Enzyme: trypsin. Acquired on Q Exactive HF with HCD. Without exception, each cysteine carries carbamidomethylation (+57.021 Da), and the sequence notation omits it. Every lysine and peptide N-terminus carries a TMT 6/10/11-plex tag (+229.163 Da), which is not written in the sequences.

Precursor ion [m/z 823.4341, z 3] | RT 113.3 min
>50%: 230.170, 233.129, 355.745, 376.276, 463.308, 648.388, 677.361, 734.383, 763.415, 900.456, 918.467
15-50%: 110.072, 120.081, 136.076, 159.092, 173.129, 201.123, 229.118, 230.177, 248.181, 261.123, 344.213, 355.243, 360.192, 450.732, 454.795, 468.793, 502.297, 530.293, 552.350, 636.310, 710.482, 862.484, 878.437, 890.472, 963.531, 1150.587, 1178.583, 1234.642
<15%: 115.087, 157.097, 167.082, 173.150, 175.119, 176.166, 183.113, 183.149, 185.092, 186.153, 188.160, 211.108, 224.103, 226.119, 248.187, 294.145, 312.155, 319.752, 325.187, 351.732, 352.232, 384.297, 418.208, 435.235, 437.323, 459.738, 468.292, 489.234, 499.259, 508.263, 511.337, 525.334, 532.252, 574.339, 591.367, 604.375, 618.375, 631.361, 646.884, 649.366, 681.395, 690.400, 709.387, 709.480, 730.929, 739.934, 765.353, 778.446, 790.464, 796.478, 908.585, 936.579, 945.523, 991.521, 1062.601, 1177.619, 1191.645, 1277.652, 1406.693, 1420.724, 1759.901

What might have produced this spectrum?
NWFGPSPYVEVTVDGQSK, 99%

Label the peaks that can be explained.
918.467 b6; 230.170 tag ion; 734.383 b4; 677.361 b3; 648.388 y4; 463.308 y2; 233.129 PY-CO internal; 763.415 y5; 376.276 y1; 900.456 b6-H2O; 261.123 PY internal; 530.293 b2; 1178.583 b8; 890.472 a6; 344.213 b1; 963.531 y7; 201.123 VT internal; 136.076 imm(Y); 173.129 VT-CO internal; 862.484 y6; 120.081 imm(F); 159.092 imm(W); 1234.642 precursor(2+); 502.297 a2; 1150.587 a8; 360.192 PYV internal; 229.118 VE internal; 183.113 VT-H2O internal; 649.366 a3; 489.234 PYVE internal; 591.367 y3; 167.082 PS-H2O internal; 1406.693 b10; 574.339 y3-NH3; 211.108 VE-H2O internal; 1277.652 b9; 631.361 y4-NH3; 157.097 PS-CO internal; 1062.601 y8; 945.523 y7-H2O; 185.092 PS internal; 1191.645 y9

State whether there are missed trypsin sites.
No missed cleavages.

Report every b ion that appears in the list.
b1, b2, b3, b4, b6, b8, b9 and b10.

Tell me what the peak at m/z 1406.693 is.
m/z 1406.693: b10, the first 10 residues (NWFGPSPYVE), charge 1+.